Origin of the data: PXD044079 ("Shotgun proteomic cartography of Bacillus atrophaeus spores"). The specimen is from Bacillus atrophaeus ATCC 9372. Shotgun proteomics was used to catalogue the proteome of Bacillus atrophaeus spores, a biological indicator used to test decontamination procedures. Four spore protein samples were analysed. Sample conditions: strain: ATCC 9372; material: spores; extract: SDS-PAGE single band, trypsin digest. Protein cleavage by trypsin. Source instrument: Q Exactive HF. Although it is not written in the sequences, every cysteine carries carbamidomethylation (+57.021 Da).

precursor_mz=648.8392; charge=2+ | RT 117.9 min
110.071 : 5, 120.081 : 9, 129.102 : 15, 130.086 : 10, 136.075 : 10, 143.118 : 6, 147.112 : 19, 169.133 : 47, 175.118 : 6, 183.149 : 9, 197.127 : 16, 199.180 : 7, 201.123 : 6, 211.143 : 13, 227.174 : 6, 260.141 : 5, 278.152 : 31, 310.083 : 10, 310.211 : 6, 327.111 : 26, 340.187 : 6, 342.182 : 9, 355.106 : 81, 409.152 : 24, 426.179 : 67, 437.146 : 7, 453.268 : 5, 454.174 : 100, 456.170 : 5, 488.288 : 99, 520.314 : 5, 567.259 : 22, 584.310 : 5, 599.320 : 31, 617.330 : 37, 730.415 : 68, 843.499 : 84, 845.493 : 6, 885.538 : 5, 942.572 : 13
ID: CN(-nh3)PVLLEPIMK, high
Error: +1.6 ppm; Share of listed intensity explained: 90%; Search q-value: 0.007; Protein match: Elongation factor G (fusA, A0ABN3ZF15); Species: Bacillus atrophaeus; Stretches of unproven order: C1-N2, P8-I9
Peak identities: 129.10 = y1-H2O+ | 130.09 = y1-NH3+ | 147.11 = y1+ | 169.13 = internal-PV-CO | 183.15 = internal-PI-CO | 197.13 = internal-PV | 199.18 = internal-LL-CO | 211.14 = internal-PI | 227.17 = internal-LL | 260.14 = y2-H2O+ | 278.15 = y2+ | 310.21 = internal-PVL | 327.11 = a3+ | 340.19 = internal-LEP | 342.18 = internal-PIM | 355.11 = b3+ | 426.18 = a4+ | 437.15 = b4-NH3+ | 453.27 = internal-LLEP | 454.17 = b4+ | 488.29 = y4+ | 520.31 = y9++ | 567.26 = b5+ | 599.32 = y5-H2O+ | 617.33 = y5+ | 730.42 = y6+ | 843.50 = y7+ | 942.57 = y8+